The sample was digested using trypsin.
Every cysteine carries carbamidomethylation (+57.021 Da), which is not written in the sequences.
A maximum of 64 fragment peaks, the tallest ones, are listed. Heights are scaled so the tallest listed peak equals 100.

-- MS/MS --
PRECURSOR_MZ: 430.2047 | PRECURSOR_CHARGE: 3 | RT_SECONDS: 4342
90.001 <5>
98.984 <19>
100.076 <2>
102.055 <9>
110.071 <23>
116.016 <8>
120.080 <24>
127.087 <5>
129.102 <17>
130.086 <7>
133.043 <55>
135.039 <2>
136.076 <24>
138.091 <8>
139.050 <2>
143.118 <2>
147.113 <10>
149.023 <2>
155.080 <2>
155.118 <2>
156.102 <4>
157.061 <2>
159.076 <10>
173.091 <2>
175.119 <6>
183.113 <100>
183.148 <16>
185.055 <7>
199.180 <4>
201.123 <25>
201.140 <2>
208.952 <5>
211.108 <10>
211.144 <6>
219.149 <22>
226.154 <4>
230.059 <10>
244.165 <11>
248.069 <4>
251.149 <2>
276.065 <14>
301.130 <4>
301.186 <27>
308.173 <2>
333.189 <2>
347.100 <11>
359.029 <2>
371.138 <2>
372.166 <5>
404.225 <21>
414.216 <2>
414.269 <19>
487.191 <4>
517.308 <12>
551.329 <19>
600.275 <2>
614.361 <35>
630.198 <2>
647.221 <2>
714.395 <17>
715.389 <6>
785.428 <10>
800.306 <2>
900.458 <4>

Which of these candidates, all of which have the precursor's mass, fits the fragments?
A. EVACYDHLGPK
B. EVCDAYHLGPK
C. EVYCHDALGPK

EVCDAYHLGPK, option B. The b and y ion matches total 5 for A, 8 for B and 4 for C.

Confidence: 99%
Labelled peaks: y1 +K at 147.113, y2 +P at 244.165, y3 +G at 301.186, y4 +L at 414.269, y5 +H at 551.329, y6 +Y at 714.395, y7 +A at 785.428, y8 +D at 900.458, y1-H2O at 129.102, y1-NH3 at 130.086, y2-H2O at 226.154, b2-H2O at 211.108, b3-H2O at 371.138, a1 at 102.055, a2 at 201.123, internal-HLG at 308.173, internal-CDA at 347.100, internal-AYH at 372.166, internal-DAYH at 487.191, imm(H) at 110.071, imm(C(cam)) at 133.043, imm(Y) at 136.076